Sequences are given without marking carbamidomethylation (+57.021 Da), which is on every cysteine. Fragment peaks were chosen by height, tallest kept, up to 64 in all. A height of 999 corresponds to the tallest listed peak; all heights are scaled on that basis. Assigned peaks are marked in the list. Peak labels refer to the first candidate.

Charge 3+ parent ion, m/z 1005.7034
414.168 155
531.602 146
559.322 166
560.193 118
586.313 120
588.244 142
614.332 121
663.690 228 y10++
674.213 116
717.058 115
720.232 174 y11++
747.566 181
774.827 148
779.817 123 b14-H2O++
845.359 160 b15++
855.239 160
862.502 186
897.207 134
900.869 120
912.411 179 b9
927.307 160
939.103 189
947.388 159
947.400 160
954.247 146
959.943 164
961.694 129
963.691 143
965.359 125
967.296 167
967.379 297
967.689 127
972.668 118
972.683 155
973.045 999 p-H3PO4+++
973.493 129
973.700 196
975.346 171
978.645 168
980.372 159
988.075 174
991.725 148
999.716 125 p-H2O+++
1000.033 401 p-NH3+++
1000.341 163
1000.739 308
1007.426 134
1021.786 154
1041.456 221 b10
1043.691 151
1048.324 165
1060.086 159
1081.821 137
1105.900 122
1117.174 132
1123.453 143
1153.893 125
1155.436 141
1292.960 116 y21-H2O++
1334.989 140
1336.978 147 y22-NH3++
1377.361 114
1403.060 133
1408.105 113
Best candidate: HSTSPSLDSEYNEELNEDDS[Phospho]QS[Phospho]DEK (25%); alternatively HSTSPSLDSEY[Phospho]NEELNEDDS[Phospho]QSDEK (5%); alternatively none of these (70%)
Positional isomers that this scan does not fully resolve.

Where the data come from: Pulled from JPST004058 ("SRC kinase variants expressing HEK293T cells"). The analysed material came from Homo sapiens. Sample details: strain: HEK293T; material: cell lysate; extract: TiO2 phosphopeptide enrichment. Enzyme used for proteolysis: trypsin.